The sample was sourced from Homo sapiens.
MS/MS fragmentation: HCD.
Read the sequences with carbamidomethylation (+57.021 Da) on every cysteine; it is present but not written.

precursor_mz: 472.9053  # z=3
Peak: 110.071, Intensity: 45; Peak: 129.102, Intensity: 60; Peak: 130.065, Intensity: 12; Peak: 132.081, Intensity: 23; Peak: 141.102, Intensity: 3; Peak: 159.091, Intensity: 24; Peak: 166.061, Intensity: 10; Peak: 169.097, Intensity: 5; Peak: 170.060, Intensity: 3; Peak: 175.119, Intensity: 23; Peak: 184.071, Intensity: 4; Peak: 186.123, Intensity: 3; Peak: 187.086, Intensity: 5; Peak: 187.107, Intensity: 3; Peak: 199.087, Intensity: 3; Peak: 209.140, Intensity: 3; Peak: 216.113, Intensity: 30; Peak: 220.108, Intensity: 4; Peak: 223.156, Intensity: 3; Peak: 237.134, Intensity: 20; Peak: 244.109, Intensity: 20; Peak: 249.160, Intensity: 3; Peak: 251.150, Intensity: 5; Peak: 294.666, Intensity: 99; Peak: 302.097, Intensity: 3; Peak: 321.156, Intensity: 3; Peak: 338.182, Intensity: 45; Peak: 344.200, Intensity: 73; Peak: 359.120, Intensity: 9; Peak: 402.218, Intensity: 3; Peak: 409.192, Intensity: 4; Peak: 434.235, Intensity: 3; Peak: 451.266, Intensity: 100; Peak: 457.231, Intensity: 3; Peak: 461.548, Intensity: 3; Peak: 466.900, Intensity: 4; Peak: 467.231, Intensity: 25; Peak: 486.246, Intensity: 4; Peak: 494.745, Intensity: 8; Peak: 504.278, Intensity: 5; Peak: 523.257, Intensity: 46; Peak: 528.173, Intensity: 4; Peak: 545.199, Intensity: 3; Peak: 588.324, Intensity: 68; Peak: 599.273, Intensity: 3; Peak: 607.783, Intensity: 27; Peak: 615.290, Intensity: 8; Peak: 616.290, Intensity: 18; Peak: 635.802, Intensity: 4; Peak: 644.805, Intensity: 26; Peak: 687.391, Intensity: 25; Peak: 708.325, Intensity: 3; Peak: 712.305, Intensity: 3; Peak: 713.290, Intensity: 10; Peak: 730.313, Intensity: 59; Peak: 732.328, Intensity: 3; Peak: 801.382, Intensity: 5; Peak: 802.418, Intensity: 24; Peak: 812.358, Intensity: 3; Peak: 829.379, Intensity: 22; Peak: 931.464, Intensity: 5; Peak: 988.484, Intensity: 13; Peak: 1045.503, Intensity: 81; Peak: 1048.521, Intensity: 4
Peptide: KGWGGEDVHLYR (very high)
Formula: C64H93N19O18
Calculated mass: 1415.6946 Da
Bonds covered: 11 of 11
Precursor neutral mass: 1415.694 Da
Order not fixed by the main ion series: none
What each peak is: 175.119 = y1 +R, 338.182 = y2 +Y, 451.266 = y3 +L, 588.324 = y4 +H, 294.666 = y4++, 687.391 = y5 +V, 344.200 = y5++, 802.418 = y6 +D, 931.464 = y7 +E, 988.484 = y8 +G, 494.745 = y8++, 1045.503 = y9 +G, 523.257 = y9++, 616.290 = y10++ +W, 644.805 = y11++ +G, 186.123 = b2 +KG, 486.246 = b5 +WGG, 615.290 = b6 +E, 730.313 = b7 +D, 829.379 = b8 +V, 321.156 = y2-NH3, 434.235 = y3-NH3, 457.231 = y7-H2O++, 607.783 = y10-NH3++, 635.802 = y11-H2O++, 169.097 = b2-NH3, 712.305 = b7-H2O, 713.290 = b7-NH3, 812.358 = b8-NH3, 801.382 = a8, 466.900 = precursor-H2O+++, 467.231 = precursor-NH3+++, 209.140 = internal VH-CO, 216.113 = internal GW-CO, 223.156 = internal HL-CO, 237.134 = internal VH, 244.109 = internal GW, 251.150 = internal HL, 302.097 = internal GED, 359.120 = internal GGED, 110.071 = imm. H, 159.091 = imm. W